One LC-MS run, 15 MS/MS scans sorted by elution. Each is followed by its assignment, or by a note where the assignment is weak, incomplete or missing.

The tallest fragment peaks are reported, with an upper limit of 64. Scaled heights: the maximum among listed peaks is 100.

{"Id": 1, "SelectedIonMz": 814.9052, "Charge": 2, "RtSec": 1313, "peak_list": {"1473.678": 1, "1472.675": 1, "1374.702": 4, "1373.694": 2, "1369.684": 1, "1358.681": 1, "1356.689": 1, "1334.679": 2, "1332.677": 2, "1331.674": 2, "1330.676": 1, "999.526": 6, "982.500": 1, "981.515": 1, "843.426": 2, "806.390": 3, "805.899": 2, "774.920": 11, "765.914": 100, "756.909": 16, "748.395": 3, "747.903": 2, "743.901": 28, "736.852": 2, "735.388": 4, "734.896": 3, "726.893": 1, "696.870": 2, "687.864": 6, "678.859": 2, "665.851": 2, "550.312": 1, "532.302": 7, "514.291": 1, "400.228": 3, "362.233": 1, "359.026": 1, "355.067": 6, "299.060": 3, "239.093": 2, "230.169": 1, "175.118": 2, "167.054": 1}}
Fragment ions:
y1 175.12
b1 362.23
y3 400.23
b3-H3PO4 532.30
b11-H3PO4²⁺ 678.86
precursor-H3PO4²⁺ 765.91
precursor-H2O²⁺ 805.90
precursor-NH3²⁺ 806.39
y9-H2O 981.52
y9-NH3 982.50
y9 999.53
Top candidate: [+304.2071]-GTS[+79.9663]PSSATRPQR [about even]

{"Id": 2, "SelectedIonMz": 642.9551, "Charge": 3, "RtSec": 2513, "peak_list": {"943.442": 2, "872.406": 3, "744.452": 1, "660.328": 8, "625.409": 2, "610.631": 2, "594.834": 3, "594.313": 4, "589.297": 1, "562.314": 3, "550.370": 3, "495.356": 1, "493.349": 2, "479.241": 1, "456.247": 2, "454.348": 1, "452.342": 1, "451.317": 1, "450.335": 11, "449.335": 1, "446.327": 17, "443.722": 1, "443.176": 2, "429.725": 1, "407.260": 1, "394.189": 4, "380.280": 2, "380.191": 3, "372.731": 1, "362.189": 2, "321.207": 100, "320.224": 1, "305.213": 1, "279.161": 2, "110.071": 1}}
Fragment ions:
Imm-H 110.07
tag ion 305.21
b4-H3PO4²⁺ 394.19
b4²⁺ 443.18
b5-H3PO4²⁺ 443.72
b6-H3PO4²⁺ 479.24
y6 660.33
y8 872.41
y9 943.44
Top candidate: [+304.2071]-S[+79.9663]M[+15.9949]EHVAPDPTGTER [more likely than not]

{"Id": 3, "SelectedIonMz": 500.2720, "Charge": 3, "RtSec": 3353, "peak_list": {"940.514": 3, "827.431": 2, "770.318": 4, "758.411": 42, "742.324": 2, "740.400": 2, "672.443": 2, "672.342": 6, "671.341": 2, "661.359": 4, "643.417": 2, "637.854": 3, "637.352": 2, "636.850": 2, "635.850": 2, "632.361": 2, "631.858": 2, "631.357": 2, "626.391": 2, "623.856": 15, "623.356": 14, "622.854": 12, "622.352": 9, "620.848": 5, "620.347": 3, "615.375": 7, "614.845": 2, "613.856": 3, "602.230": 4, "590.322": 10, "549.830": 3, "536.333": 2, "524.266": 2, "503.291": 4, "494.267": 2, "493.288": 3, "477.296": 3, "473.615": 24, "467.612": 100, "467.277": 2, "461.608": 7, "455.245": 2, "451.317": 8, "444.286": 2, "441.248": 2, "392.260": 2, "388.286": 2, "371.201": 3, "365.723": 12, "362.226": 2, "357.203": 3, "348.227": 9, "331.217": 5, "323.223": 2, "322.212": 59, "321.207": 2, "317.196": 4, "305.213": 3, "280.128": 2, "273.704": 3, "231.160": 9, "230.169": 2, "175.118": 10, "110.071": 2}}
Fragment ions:
y1 175.12
b1²⁺ 231.16
tag ion 305.21
b3-H3PO4²⁺ 322.21
b3²⁺ 371.20
b5²⁺ 455.25
precursor-H3PO4³⁺ 467.61
b7-H3PO4²⁺ 493.29
precursor-H2O³⁺ 494.27
y4 503.29
b8-H3PO4²⁺ 549.83
y5 590.32
b9-H3PO4²⁺ 613.86
b3-H3PO4 643.42
y6 661.36
y7-H2O 740.40
y7 758.41
y8-H3PO4 827.43
y9-H3PO4 940.51
Top candidate: [+304.2071]-RIS[+79.9663]PASSLQR [almost certain]
Precursor mass error: -3.2 ppm
Bonds covered: 6 of 9
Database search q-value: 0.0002
Stretches of unproven order: I2-S3, S7-Q9

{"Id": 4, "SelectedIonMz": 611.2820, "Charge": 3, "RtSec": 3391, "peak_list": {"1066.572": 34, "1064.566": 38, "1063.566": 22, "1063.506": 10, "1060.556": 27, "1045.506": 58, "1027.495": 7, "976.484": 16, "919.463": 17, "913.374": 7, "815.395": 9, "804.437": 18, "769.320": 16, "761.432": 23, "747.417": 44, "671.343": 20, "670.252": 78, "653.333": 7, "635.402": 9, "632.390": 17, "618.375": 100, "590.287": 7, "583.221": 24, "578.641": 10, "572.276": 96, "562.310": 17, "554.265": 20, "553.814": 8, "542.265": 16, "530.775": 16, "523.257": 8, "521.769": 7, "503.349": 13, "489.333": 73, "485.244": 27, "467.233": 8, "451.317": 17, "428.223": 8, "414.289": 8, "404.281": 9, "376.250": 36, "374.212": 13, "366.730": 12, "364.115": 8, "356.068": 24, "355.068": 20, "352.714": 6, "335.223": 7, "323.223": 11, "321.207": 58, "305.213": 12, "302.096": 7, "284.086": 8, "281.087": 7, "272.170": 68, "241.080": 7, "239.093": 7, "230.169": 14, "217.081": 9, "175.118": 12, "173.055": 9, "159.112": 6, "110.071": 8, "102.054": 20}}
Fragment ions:
Imm-E 102.05
internal GD 173.06
y1 175.12
y2 272.17
internal EGD-H2O 284.09
internal EGD 302.10
tag ion 305.21
b1 376.25
y4-H3PO4 428.22
y5-H3PO4 485.24
b2 489.33
y6-H3PO4 572.28
y5 583.22
b3 618.38
y6 670.25
y7-H3PO4 671.34
b4 747.42
y7 769.32
b5 804.44
y9-H3PO4 815.40
y9 913.37
b6 919.46
b7 976.48
b8-H2O 1045.51
Top candidate: [+304.2071]-ALEEGDGSVSGSS[+79.9663]PR [highly likely]; alternatively [+304.2071]-ALEEGDGSVSGS[+79.9663]SPR [less likely]
Precursor mass error: -4.3 ppm
Bonds covered: 12 of 14
Stretches of unproven order: G11-S13

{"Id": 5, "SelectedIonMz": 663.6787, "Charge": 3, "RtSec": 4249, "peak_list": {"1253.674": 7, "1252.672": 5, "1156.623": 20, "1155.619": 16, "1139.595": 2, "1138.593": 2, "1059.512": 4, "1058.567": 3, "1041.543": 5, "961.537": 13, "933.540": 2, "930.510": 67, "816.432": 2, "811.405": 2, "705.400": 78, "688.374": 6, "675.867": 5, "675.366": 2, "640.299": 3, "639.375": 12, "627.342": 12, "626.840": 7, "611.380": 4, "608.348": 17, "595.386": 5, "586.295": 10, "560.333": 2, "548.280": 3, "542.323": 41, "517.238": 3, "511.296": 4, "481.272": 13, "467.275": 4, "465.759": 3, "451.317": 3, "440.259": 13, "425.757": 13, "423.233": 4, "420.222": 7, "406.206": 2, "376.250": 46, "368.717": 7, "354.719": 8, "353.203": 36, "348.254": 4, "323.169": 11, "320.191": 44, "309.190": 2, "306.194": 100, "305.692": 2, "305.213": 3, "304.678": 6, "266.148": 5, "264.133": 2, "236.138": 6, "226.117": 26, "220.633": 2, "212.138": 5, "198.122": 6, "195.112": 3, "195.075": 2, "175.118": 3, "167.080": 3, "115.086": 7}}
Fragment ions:
y1 175.12
internal PP 195.11
internal PQ-CO 198.12
y4²⁺ 220.63
internal PQ 226.12
internal PPA 266.15
y6²⁺ 304.68
tag ion 305.21
internal PPQ 323.17
a1 348.25
y7²⁺ 353.20
b1 376.25
internal PPPQ 420.22
y4-NH3 423.23
y4 440.26
y9²⁺ 465.76
y5 511.30
b3-H3PO4 542.32
internal PPQPQ 548.28
y6 608.35
y12²⁺ 626.84
b4-H3PO4 639.38
b3 640.30
y13²⁺ 675.37
y7-NH3 688.37
y7 705.40
y8-NH3 816.43
y9 930.51
b7-H3PO4 961.54
y10-NH3 1041.54
y10 1058.57
b7 1059.51
y11-NH3 1138.59
y11-NH3 13C 1139.60
y11 1155.62
y11 13C 1156.62
y12 1252.67
y12 13C 1253.67
Top candidate: [+304.2071]-APS[+79.9663]PPPQPQPPAPPAR [almost certain]
Precursor mass error: -3.2 ppm
Bonds covered: 11 of 15
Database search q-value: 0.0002
Stretches of unproven order: P2-S3, P8-Q9, P13-A15

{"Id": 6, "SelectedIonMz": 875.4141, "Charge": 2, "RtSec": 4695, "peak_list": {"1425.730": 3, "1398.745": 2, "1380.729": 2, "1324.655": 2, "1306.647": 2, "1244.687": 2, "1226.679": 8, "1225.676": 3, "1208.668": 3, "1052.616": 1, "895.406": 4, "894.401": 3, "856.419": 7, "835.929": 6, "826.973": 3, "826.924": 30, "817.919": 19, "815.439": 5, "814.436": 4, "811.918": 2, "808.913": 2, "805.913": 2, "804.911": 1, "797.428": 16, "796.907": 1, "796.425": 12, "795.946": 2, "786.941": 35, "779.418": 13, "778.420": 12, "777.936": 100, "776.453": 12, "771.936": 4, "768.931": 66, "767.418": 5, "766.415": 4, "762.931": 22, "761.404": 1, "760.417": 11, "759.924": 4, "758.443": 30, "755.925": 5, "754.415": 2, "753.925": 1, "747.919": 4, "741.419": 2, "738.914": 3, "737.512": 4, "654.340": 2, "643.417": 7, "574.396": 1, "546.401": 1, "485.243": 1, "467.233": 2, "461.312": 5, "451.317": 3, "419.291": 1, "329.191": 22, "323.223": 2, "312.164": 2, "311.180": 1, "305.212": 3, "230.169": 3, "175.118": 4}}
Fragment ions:
y1 175.12
tag ion 305.21
y3-H2O 311.18
y3-NH3 312.16
y3 329.19
b1 461.31
y5-H3PO4 485.24
a2 546.40
b2 574.40
b3-H3PO4 643.42
b4-H3PO4 758.44
y8-H3PO4 796.43
b4 856.42
y8 894.40
Top candidate: [+304.2071]-RIS[+79.9663]DPLTSS[+79.9663]PGR [highly likely]; alternatively [+304.2071]-RIS[+79.9663]DPLTS[+79.9663]SPGR [less likely]
Precursor mass error: -2.7 ppm
Bonds covered: 5 of 11
Stretches of unproven order: S3-D4, P5-S9, P10-G11

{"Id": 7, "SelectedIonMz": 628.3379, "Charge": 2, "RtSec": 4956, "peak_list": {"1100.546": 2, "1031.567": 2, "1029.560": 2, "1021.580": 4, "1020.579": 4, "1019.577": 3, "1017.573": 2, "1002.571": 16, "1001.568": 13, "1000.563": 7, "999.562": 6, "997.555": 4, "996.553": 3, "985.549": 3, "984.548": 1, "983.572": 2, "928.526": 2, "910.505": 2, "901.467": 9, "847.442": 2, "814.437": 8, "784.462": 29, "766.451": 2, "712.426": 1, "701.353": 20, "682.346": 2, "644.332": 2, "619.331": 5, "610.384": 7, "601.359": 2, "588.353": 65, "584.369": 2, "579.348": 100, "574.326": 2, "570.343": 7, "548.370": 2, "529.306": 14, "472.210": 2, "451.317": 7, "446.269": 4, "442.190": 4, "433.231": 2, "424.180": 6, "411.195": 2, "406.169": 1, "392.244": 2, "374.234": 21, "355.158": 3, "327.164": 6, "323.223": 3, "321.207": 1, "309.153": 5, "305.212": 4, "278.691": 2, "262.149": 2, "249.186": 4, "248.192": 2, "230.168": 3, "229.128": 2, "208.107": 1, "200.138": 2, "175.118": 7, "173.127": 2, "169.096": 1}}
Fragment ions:
y1 175.12
y2-NH3 229.13
tag ion 305.21
y4 446.27
b1 472.21
y5 574.33
precursor-H3PO4²⁺ 579.35
b3-H3PO4 584.37
precursor-H2O²⁺ 619.33
b3 682.35
b4-H3PO4 712.43
y7-H2O 766.45
y7 784.46
b7-H3PO4 983.57
Top candidate: [+304.2071]-S[+79.9663]PLQSLAR [about even]

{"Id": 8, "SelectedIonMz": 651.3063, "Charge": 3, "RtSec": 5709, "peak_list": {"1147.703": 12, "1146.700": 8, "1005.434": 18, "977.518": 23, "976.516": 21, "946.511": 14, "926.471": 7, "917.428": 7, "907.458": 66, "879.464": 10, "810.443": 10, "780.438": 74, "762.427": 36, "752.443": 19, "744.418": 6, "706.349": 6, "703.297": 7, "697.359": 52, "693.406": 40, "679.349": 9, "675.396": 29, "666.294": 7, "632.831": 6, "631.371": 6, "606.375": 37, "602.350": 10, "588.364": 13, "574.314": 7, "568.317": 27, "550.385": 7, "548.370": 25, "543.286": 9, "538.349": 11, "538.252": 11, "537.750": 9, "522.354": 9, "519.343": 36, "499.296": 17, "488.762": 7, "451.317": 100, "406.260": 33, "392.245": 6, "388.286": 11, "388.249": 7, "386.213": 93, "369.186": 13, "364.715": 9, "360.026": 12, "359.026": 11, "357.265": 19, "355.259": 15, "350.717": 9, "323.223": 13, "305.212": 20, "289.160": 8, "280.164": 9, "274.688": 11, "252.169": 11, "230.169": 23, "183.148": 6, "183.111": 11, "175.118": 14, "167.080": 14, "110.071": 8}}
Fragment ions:
y1 175.12
y3 289.16
tag ion 305.21
y4-NH3 369.19
y4 386.21
b1 406.26
y5 499.30
b2 519.34
y10-H3PO4²⁺ 537.75
y10-H3PO4²⁺ 13C 538.25
y6-H3PO4 568.32
b3-H2O 588.36
b3 606.38
y6 666.29
b4-H2O 675.40
b4 693.41
y7-H3PO4 697.36
a5 752.44
b5-H2O 762.43
b5 780.44
y8-H3PO4 810.44
b7-H3PO4 946.51
Top candidate: [+304.2071]-TISSSPS[+79.9663]IES[+79.9663]LPGGR [almost certain]
Precursor mass error: -2.8 ppm
Bonds covered: 10 of 14
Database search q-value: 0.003
Stretches of unproven order: P6-E9

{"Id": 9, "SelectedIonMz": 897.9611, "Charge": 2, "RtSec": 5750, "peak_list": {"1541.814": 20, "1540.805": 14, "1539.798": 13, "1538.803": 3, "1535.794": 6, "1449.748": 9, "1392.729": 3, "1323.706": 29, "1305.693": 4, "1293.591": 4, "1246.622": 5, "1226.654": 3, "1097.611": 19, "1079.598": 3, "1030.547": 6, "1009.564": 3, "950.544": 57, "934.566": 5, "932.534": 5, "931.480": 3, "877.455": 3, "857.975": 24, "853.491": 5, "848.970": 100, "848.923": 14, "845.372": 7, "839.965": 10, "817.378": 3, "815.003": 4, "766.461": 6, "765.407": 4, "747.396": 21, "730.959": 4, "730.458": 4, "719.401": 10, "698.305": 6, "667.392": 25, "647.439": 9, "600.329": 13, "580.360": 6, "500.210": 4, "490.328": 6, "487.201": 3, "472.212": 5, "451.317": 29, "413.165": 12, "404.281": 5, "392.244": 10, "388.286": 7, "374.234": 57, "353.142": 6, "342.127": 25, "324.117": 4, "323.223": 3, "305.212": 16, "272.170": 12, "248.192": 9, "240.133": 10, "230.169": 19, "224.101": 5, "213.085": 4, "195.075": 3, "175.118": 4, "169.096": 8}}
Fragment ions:
tag ion 305.21
y1 451.32
b1 472.21
y2 580.36
b3-H3PO4 600.33
y3 667.39
b3 698.31
b4-H3PO4 747.40
y4 766.46
a4 817.38
b4 845.37
precursor-H3PO4²⁺ 848.97
y5 853.49
b6-H3PO4 931.48
y6-H2O 932.53
y6 950.54
b7-H3PO4 1030.55
y7-H2O 1079.60
y7 1097.61
y8 1226.65
b9-H3PO4 1246.62
y9-H2O 1305.69
y9 1323.71
Top candidate: [+304.2071]-S[+79.9663]PEFPSVSEK[+304.2071] [almost certain]
Precursor mass error: -1.2 ppm
Bonds covered: 9 of 9
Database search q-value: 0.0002
Stretches of unproven order: none

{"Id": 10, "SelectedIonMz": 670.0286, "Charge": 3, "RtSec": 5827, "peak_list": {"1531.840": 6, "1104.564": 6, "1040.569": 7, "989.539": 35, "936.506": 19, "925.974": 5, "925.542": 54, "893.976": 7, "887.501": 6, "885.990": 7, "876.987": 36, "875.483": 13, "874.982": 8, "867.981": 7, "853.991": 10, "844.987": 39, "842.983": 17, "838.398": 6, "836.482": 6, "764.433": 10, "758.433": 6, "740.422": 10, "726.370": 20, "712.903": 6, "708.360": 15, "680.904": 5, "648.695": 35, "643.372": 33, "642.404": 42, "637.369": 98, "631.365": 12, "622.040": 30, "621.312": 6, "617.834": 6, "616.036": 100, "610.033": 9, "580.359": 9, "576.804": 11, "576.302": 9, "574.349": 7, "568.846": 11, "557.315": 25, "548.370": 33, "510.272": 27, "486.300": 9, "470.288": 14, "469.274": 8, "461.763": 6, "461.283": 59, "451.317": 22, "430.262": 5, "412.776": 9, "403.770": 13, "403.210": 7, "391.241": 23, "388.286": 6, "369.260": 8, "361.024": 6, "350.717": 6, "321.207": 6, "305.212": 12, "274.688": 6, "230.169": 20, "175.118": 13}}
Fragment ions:
y1 175.12
tag ion 305.21
b1²⁺ 369.26
b2-H3PO4²⁺ 403.77
b3-H3PO4²⁺ 461.28
y4-NH3 469.27
y4 486.30
b3²⁺ 510.27
precursor-H3PO4³⁺ 637.37
precursor-CH4SO³⁺ 648.70
b8-H3PO4²⁺ 712.90
y9-CH4SO 925.54
y9 989.54
y10-CH4SO 1040.57
y10 1104.56
Top candidate: [+304.2071]-K[+304.2071]S[+79.9663]DSGVM[+15.9949]LPTLR [more likely than not]

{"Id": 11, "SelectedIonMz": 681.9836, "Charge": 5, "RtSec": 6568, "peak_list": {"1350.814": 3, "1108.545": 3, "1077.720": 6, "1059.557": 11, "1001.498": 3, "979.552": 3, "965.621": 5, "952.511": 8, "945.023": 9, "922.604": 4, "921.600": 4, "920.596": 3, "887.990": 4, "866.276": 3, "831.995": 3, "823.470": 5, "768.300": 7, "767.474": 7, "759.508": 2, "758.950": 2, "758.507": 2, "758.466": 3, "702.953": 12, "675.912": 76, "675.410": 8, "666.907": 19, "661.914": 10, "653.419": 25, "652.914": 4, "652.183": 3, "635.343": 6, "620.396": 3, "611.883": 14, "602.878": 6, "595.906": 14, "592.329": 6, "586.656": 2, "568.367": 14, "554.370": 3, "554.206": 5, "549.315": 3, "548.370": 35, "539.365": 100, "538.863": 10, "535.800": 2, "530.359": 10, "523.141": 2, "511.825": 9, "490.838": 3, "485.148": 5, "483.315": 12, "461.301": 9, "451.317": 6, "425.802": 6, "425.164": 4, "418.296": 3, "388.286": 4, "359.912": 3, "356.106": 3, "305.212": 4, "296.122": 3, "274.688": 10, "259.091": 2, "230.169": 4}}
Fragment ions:
internal EE 259.09
y2²⁺ 274.69
tag ion 305.21
y4³⁺ 359.91
b1 418.30
b2²⁺ 425.80
y1 451.32
b3²⁺ 483.32
y3²⁺ 490.84
b4²⁺ 511.83
internal PS[+79.9663]EE 523.14
y2-H2O 530.36
y4²⁺ 539.37
y2 548.37
b5²⁺ 568.37
y5²⁺ 595.91
b6-H2O²⁺ 602.88
b6²⁺ 611.88
internal PS[+79.9663]EEE 652.18
y6²⁺ 653.42
b7-H2O²⁺ 666.91
b7²⁺ 675.91
y7²⁺ 702.95
y8-H2O²⁺ 758.47
b9-H3PO4²⁺ 758.95
y8²⁺ 767.47
b10-H3PO4²⁺ 823.47
y9²⁺ 832.00
b11-H3PO4²⁺ 887.99
b12-H3PO4²⁺ 952.51
b3 965.62
y12-H3PO4²⁺ 979.55
b12²⁺ 1001.50
b14-H3PO4²⁺ 1059.56
y4 1077.72
b14²⁺ 1108.55
b7 1350.81
Top candidate: [+304.2071]-LK[+304.2071]N[+0.9840]GLSQPS[+79.9663]EEEVDIPK[+304.2071]PK[+304.2071] [highly likely]
Precursor mass error: -3.9 ppm
Bonds covered: 16 of 18
Stretches of unproven order: P8-E10

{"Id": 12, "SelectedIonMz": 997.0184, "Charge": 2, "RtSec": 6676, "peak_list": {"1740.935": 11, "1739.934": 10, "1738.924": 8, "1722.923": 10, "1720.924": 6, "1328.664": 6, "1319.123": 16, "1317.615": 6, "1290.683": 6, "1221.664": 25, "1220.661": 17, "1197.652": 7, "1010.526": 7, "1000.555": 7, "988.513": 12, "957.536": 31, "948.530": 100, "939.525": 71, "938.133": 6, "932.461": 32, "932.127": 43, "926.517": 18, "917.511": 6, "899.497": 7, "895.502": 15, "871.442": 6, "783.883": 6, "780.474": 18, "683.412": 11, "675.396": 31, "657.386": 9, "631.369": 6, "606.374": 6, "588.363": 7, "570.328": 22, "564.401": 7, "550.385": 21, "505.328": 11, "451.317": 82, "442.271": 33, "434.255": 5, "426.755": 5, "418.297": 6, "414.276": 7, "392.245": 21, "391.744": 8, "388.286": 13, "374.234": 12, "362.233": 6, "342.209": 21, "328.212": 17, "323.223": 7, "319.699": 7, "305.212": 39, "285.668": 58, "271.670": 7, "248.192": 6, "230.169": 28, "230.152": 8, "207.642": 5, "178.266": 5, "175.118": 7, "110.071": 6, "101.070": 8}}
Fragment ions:
tag ion 305.21
b1 392.25
y1 451.32
b2 505.33
y2 550.39
b3-H2O 588.36
b3 606.37
b4-H3PO4 675.40
y4 780.47
y5 895.50
precursor-NH3²⁺ 988.51
b7-H3PO4 1000.56
y6 1010.53
y8 1220.66
y8 13C 1221.66
Top candidate: [+304.2071]-SLTS[+79.9663]PLDDTEVK[+304.2071] [almost certain]
Precursor mass error: -4.6 ppm
Bonds covered: 9 of 11
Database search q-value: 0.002
Stretches of unproven order: P5-L6, T9-E10

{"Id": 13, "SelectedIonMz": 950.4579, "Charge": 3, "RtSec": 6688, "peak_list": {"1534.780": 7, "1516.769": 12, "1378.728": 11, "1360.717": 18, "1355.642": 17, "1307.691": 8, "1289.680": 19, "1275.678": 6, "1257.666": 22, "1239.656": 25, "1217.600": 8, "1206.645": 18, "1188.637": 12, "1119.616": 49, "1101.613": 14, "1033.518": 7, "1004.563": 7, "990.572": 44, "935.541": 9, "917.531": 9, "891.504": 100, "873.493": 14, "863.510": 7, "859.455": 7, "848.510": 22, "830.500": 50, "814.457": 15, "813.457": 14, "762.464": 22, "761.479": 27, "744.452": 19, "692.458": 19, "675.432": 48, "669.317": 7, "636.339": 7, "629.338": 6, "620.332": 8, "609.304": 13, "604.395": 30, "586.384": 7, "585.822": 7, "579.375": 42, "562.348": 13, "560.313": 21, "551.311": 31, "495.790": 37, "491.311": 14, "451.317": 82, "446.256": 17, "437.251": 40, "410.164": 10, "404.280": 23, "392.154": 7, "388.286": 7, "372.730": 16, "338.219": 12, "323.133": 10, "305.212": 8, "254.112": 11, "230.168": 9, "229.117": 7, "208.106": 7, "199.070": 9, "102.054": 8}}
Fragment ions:
Imm-E 102.05
internal EV 229.12
tag ion 305.21
y3-NH3²⁺ 338.22
b1 404.28
y1 451.32
b2 491.31
y8-H3PO4²⁺ 560.31
y2-NH3 562.35
y2 579.38
b3-H2O 586.38
b3 604.40
y8²⁺ 609.30
b4 675.43
y3 692.46
b5-H2O 744.45
y4-H3PO4 761.48
b5 762.46
y5-H3PO4 848.51
y4 859.46
a6 863.51
b6-H2O 873.49
b6 891.50
y6-H3PO4 935.54
b7 990.57
y6 1033.52
b8-H2O 1101.61
b8 1119.62
b9-H2O 1188.64
b9 1206.65
y8 1217.60
b10-H2O 1289.68
b10 1307.69
b11-H2O 1360.72
b11 1378.73
b13-H3PO4 1534.78
Top candidate: [+304.2071]-VSIASEVESTASS[+79.9663]PSSSS[+79.9663]LQK[+304.2071] [highly likely]; alternatively [+304.2071]-VSIASEVESTAS[+79.9663]SPSSSS[+79.9663]LQK[+304.2071] [less likely]
Precursor mass error: -4.3 ppm
Bonds covered: 17 of 20
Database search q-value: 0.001
Stretches of unproven order: S12-S13, P14-S15

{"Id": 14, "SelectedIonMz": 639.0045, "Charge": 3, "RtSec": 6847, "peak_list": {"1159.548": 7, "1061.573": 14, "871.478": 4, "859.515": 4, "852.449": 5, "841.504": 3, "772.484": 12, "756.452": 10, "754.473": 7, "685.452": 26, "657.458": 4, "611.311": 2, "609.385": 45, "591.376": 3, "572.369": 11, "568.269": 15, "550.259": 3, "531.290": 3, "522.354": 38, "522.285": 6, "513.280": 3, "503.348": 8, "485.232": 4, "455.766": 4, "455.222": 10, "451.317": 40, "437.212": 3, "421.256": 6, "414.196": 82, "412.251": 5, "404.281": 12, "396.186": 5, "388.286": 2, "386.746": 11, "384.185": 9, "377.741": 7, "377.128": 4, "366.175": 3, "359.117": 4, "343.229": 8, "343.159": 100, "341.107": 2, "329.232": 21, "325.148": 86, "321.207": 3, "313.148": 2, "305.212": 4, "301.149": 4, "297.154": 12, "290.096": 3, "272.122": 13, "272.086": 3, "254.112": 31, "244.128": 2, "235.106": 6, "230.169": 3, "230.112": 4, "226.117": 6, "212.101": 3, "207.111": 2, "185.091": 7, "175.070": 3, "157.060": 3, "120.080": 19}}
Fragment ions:
Imm-F 120.08
internal SSD-H2O 272.09
internal SSD 290.10
tag ion 305.21
internal SSSD 377.13
b1 404.28
y1 451.32
b2 503.35
y2 522.35
b3-H3PO4 572.37
y3-H2O 591.38
y3 609.39
b4-H3PO4 685.45
y4 756.45
b5-H3PO4 772.48
b5-H2O 852.45
b6-H3PO4 859.52
y5 871.48
b8-H3PO4 1061.57
b8 1159.55
Top candidate: [+304.2071]-VVS[+79.9663]ISSSDFSAK[+304.2071] [almost certain]
Precursor mass error: -4.2 ppm
Bonds covered: 7 of 11
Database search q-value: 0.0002
Stretches of unproven order: S3-S7

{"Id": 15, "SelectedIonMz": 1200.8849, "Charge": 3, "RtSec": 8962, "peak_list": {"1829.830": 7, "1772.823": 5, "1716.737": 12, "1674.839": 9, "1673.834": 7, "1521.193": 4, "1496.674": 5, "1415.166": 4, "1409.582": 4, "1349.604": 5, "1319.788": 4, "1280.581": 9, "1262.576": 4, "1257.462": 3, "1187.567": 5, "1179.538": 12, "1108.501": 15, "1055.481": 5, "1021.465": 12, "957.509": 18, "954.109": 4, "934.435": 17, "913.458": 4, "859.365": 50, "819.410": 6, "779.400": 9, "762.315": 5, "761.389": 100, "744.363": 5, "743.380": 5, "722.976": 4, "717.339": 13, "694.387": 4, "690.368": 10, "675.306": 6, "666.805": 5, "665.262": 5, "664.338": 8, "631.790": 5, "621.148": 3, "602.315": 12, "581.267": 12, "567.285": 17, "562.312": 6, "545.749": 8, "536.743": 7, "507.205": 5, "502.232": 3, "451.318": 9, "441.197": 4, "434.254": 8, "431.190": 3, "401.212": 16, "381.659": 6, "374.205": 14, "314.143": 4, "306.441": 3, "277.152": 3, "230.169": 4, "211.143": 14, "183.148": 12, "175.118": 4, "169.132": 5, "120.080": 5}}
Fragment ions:
Imm-F 120.08
y1 175.12
internal LP-CO 183.15
internal LP 211.14
internal LY 277.15
internal PLY 374.21
y6²⁺ 381.66
y3 401.21
b1 434.25
internal LDDP 441.20
internal YLDD 507.21
b2 562.31
y5-H3PO4 567.29
internal PLYLD 602.32
y6-H3PO4 664.34
y5 665.26
b3 690.37
internal PLYLDD 717.34
y7-H3PO4 761.39
y6 762.32
b4 819.41
y7 859.37
b5 934.44
y9-H3PO4 957.51
b6 1021.47
y9 1055.48
b7 1108.50
b8 1179.54
y11-H3PO4 1187.57
b9-H2O 1262.58
b9 1280.58
b10-H2O 1349.60
b11-H2O 1496.67
y15-H3PO4 1673.83
y15-H3PO4 13C 1674.84
b13 1716.74
b14 1829.83
Top candidate: [+304.2071]-EQQEDSSATSFSDLPLYLDDPVPPPS[+79.9663]PER [almost certain]
Precursor mass error: -5.2 ppm
Bonds covered: 17 of 28
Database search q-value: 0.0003
Stretches of unproven order: S10-D13, P15-D20, P21-V22, P25-S26, P27-E28

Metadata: Sample details: fraction: 5. Peptides were produced with trypsin as the protease. Fragment ions were generated by HCD.